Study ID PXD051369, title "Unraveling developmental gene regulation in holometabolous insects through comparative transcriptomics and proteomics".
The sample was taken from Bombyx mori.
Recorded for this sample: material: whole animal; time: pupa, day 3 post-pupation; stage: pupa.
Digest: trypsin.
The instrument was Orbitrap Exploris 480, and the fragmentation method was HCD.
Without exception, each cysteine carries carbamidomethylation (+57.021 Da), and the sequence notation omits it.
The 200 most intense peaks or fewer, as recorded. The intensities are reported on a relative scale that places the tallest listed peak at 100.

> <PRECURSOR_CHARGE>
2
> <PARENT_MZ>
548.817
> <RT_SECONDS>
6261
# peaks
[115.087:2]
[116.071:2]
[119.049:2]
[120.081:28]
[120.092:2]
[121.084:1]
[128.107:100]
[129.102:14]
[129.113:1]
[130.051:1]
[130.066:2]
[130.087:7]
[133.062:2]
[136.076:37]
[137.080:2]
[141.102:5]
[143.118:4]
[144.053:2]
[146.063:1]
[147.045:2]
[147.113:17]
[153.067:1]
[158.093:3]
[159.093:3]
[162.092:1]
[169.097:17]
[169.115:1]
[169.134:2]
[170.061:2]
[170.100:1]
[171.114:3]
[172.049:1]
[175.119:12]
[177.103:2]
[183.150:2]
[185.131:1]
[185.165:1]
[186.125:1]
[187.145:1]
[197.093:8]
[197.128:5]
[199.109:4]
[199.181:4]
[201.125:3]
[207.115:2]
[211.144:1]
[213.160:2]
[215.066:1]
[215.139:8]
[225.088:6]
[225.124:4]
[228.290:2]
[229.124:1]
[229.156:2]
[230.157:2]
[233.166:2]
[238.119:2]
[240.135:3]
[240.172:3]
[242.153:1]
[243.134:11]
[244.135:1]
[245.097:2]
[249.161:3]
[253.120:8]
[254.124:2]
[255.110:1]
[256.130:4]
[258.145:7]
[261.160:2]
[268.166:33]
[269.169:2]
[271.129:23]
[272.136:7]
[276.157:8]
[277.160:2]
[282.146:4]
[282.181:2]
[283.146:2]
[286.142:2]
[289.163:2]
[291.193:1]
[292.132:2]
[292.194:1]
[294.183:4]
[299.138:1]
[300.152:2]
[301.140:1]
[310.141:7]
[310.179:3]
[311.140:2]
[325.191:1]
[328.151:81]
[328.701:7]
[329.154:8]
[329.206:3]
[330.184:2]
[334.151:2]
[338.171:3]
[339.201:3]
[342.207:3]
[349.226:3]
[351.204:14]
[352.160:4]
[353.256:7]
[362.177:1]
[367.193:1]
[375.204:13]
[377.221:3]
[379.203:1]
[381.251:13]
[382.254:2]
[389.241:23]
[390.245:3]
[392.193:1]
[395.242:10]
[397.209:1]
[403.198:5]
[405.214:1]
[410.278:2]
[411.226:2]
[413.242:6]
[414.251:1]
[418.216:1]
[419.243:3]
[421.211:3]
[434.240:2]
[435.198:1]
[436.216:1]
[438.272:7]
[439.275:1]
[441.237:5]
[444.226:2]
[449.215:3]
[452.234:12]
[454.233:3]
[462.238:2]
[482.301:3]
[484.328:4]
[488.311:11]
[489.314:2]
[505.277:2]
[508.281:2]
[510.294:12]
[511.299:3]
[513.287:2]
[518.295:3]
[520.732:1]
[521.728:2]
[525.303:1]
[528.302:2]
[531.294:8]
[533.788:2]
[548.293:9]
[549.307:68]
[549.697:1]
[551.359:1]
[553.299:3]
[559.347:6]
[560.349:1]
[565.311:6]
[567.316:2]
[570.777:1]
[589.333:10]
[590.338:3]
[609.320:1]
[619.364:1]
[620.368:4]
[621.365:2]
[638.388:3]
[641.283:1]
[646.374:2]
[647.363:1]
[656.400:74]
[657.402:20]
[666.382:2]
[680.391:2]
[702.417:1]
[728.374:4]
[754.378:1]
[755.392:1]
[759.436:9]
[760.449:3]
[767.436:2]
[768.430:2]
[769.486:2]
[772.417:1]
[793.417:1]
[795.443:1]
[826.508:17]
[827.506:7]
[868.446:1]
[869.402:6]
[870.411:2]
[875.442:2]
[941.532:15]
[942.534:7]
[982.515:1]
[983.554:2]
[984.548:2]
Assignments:
147.113	y1
276.157	y2
389.241	y3
488.311	y4
559.347	y5
656.400	y6
328.701	y6++
769.486	y7
826.508	y8
941.532	y9
271.129	b2
328.151	b3
441.237	b4
609.320	b6
129.102	y1-H2O
130.087	y1-NH3
258.145	y2-H2O
638.388	y6-H2O
253.120	b2-H2O
310.141	b3-H2O
128.107	a1
243.134	a2
300.152	a3
413.242	a4
141.102	internal PA-CO
143.118	internal GL-CO
169.097	internal PA
171.114	internal GL
183.150	internal LP-CO
185.165	internal VL-CO
211.144	internal LP
213.160	internal VL
268.166	internal GLP
282.181	internal LPA
286.142	internal DGL
339.201	internal GLPA
381.251	internal LPAV
510.294	internal PAVLE
244.135	a2 iso1
254.124	b2-H2O iso1
269.169	internal GLP iso1
277.160	y2 iso1
329.154	b3 iso1
329.206	y6++ iso1
382.254	internal LPAV iso1
390.245	y3 iso1
489.314	y4 iso1
511.299	internal PAVLE iso1
560.349	y5 iso1
657.402	y6 iso1
827.506	y8 iso1
942.534	y9 iso1
Potential peptides:
#1 [+42.0106]-IDGLPAVLEK - fairly confident
Monoisotopic mass: 1095.6176 Da
Backbone bonds with an ion: 9 of 9
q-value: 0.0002
Precursor neutral mass: 1095.619 Da